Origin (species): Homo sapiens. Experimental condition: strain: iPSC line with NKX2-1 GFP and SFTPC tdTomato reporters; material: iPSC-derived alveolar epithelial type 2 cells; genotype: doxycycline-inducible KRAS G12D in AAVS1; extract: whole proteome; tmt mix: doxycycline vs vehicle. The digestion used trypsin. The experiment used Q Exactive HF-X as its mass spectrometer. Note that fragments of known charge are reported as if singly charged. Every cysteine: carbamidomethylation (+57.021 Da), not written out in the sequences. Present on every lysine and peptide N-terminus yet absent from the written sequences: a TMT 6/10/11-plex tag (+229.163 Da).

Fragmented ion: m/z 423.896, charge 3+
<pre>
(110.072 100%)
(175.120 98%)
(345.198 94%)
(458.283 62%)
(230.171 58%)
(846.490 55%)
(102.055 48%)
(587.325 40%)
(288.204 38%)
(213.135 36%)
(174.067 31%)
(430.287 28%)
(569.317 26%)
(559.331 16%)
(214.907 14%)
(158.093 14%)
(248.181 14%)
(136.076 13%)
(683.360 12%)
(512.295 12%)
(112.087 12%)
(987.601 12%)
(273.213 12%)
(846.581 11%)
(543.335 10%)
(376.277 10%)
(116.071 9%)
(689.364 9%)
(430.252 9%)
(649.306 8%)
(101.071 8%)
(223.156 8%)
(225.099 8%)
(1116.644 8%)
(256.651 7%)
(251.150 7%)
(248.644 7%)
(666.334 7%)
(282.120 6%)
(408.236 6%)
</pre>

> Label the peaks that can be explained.
102.06 is imm(E), 110.07 is imm(H), 112.09 is imm(R-NH3), 158.09 is y1-NH3, 175.12 is y1, 213.14 is y3^2, 223.16 is int(HI-CO), 225.10 is int(SH), 230.17 is cleaved tag, 251.15 is int(HI), 256.65 is y4^2, 282.12 is int(GSH), 288.20 is y2, 345.20 is b1, 408.24 is y3-NH3, 430.29 is a2, 458.28 is b2, 512.30 is y4, 559.33 is a3, 569.32 is y5, 587.33 is b3, 666.33 is y6-NH3, 683.36 is y6

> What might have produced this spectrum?
  DLENGSHIR, probability 99%

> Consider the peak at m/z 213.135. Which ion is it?
Identity of m/z 213.135: y3^2 - the last 3 residues (HIR), charge 2+.

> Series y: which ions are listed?
y1, y2, y3, y4, y5 and y6.

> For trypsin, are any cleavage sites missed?
No site was missed.

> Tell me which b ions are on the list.
b1, b2 and b3.